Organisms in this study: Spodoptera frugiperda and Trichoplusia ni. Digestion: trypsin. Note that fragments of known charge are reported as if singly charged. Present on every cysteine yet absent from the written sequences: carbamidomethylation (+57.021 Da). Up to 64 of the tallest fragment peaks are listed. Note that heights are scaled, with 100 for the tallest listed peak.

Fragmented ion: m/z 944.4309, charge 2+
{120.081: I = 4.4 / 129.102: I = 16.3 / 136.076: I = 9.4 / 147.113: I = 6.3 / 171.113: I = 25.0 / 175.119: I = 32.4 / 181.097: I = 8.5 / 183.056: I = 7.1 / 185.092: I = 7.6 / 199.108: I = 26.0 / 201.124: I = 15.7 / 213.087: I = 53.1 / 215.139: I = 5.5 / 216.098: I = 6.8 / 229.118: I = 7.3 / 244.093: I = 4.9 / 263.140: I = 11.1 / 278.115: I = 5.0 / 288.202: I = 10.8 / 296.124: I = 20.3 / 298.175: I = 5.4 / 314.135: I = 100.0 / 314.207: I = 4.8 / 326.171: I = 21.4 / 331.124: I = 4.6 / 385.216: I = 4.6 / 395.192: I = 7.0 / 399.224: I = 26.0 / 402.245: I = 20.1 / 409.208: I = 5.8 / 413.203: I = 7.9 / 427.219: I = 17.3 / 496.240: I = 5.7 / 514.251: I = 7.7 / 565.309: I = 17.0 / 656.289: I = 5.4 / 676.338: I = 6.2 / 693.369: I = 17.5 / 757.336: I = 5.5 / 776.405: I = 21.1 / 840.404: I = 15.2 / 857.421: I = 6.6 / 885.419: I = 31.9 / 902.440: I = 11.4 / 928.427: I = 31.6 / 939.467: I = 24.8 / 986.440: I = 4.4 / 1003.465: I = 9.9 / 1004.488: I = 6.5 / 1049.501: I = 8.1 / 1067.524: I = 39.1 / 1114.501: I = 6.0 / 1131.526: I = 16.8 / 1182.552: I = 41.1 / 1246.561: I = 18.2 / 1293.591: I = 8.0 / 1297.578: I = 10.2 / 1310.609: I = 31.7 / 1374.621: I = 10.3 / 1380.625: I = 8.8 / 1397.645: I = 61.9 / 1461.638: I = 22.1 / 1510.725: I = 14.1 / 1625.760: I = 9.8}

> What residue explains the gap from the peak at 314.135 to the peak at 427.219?
For a gap of 113.084, the match is leucine or isoleucine (L/I), with residue mass 113.084.

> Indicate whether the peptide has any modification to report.
Yes, the following: oxidation on M10.

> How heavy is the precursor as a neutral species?
1886.847 Da, the result of (m/z minus 1.00728) times 2.

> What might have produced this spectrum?
TPDLSQDQYM[Oxidation]QYNIR [very high, 99%]

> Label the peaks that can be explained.
Y immonium (136.076) | a2 (171.113) | y1 (175.119) | b2-H2O (181.097) | internal-PD-CO (185.092) | b2 (199.108) | internal-LS (201.124) | internal-PD (213.087) | internal-SQ (216.098) | internal-DL (229.118) | internal-QD (244.093) | internal-YN (278.115) | y2 (288.202) | b3-H2O (296.124) | b3 (314.135) | internal-PDL (326.171) | internal-SQD (331.124) | y3-NH3 (385.216) | a4 (399.224) | y3 (402.245) | b4-H2O (409.208) | internal-PDLS (413.203) | b4 (427.219) | b5-H2O (496.240) | b5 (514.251) | y4 (565.309) | internal-PDLSQD (656.289) | y5-NH3 (676.338) | y5 (693.369) | b7 (757.336) | y6-CH4SO (776.405) | y6 (840.404) | y7-CH4SO (939.467) | y7-NH3 (986.440) | y7 (1003.465) | y8-CH4SO (1067.524) | y8-NH3 (1114.501) | y8 (1131.526) | y9-CH4SO (1182.552) | y9 (1246.561) | y10-CH4SO (1310.609) | y10 (1374.621) | y11-CH4SO (1397.645) | y11 (1461.638) | y12-CH4SO (1510.725) | y13-CH4SO (1625.760)

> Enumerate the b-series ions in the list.
b2, b3, b4, b5 and b7.

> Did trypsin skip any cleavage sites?
None.

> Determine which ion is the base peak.
The peak at m/z 314.135 is assigned to b3, which represents the first 3 residues (TPD), charge 1+.